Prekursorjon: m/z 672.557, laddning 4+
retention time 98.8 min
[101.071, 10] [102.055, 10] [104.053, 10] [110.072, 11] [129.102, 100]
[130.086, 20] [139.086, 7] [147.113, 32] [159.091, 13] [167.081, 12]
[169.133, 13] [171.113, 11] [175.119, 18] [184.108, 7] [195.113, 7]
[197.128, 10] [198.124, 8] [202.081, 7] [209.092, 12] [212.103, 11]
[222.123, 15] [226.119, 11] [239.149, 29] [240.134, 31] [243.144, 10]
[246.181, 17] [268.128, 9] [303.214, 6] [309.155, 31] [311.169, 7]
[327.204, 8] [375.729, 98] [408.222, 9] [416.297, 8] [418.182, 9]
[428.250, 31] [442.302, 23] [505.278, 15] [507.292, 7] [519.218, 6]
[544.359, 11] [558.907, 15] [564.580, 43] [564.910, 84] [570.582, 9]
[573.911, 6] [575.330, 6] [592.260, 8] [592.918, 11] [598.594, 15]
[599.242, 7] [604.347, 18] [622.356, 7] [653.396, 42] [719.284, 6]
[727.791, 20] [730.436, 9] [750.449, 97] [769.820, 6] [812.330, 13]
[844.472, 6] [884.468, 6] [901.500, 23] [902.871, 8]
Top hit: QKSNS[Phospho]QSDSHDEEVSPTPPNPVVK isolated at M+1
Reliability: less likely, 30%
Other contenders: QKS[Phospho]NSQSDSHDEEVSPTPPNPVVK isolated at M+1 [less likely, 20%]; QKSNSQS[Phospho]DSHDEEVSPTPPNPVVK isolated at M+1 [less likely, 20%]; QKSNSQSDS[Phospho]HDEEVSPTPPNPVVK isolated at M+1 [less likely, 15%]; something unlisted [less likely, 15%]
Same sequence; the site is what is uncertain.
Protein: cAMP-dependent protein kinase type I-beta regulatory subunit (PRKAR1B, P31321); Organism: Homo sapiens
Assignments (first sequence): y1+ (147.113) | y2+ (246.181) | y4+ (442.302) | y6+ (653.396) | y6++ (327.204) | y7+ (750.449) | y7++ (375.729) | y1-H2O+ (129.102) | y1-NH3+ (130.086) | b2-H2O+ (239.149) | b2-NH3+ (240.134) | b13-H3PO4++ (727.791) | a1+ (101.071) | internal-PPN (309.155) | internal-NPV (311.169) | internal-PNPV (408.222) | internal-PPNPV (505.278) | internal-PNPVV (507.292) | internal-PPNPVV (604.347) | immonium E (102.055) | immonium H (110.072)

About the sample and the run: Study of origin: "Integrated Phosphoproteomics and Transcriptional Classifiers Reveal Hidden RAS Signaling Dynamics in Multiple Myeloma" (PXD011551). Source organism: Homo sapiens. Phosphoproteomics of human multiple myeloma cell lines to study RAS-related signaling. Here two lines, MM.1S and AMO-1, are profiled in three biological replicates each, label-free. Experimental condition: health: multiple myeloma; strain: AMO-1; extract: phosphopeptide enrichment (Fe3+-IMAC). For digestion, trypsin was used. The instrument in this experiment was Q Exactive Plus; ions were fragmented by HCD.